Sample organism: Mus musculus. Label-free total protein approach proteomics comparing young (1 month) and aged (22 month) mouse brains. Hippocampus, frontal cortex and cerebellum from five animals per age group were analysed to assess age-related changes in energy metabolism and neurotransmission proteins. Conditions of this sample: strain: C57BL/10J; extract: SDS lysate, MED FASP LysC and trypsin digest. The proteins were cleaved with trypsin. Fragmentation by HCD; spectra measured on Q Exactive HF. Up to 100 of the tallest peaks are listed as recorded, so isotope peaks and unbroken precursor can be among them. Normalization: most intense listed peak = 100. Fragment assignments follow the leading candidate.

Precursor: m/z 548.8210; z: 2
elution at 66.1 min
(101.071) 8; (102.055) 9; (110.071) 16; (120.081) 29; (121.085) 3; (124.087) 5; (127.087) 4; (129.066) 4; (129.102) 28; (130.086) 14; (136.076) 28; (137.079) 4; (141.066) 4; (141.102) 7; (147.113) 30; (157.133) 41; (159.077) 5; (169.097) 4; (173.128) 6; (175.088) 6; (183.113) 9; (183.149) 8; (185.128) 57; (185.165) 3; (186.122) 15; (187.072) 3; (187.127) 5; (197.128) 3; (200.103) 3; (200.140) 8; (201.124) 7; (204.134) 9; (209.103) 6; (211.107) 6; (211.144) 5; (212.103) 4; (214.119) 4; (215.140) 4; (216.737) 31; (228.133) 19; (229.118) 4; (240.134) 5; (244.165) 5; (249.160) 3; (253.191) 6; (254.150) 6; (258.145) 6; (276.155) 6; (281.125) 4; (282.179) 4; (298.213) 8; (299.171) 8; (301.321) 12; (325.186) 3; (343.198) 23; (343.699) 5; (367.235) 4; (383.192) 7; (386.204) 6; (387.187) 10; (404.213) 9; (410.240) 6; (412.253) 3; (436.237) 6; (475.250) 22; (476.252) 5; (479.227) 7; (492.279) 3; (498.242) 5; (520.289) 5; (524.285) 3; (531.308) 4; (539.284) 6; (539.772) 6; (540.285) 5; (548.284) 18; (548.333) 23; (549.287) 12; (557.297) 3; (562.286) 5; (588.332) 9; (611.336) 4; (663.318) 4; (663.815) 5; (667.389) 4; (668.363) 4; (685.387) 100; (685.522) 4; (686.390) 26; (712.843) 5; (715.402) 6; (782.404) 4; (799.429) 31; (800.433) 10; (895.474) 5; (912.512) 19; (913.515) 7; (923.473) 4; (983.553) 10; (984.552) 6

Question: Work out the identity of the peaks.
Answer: 147.113 y1 | 276.155 y2 | 404.213 y3 | 475.250 y4 | 588.332 y5 | 685.387 y6 | 343.198 y6++ | 799.429 y7 | 912.512 y8 | 983.553 y9 | 492.279 y9++ | 185.128 b2 | 298.213 b3 | 412.253 b4 | 129.102 y1-H2O | 130.086 y1-NH3 | 258.145 y2-H2O | 386.204 y3-H2O | 387.187 y3-NH3 | 668.363 y6-NH3 | 782.404 y7-NH3 | 157.133 a2 | 183.149 internal-PL-CO | 200.103 internal-AQ | 200.140 internal-LN-CO | 211.144 internal-PL | 212.103 internal-NP | 228.133 internal-LN | 282.179 internal-PLA | 299.171 internal-ALN | 325.186 internal-LNP | 410.240 internal-PLAQ | 539.284 internal-PLAQE | 101.071 imm Q | 102.055 imm E | 343.699 y6++ iso1 | 476.252 y4 iso1 | 686.390 y6 iso1 | 800.433 y7 iso1 | 913.515 y8 iso1 | 984.552 y9 iso1

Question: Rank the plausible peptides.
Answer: LALNPLAQEK
ID confidence: 0.99
Lower-ranked matches: none found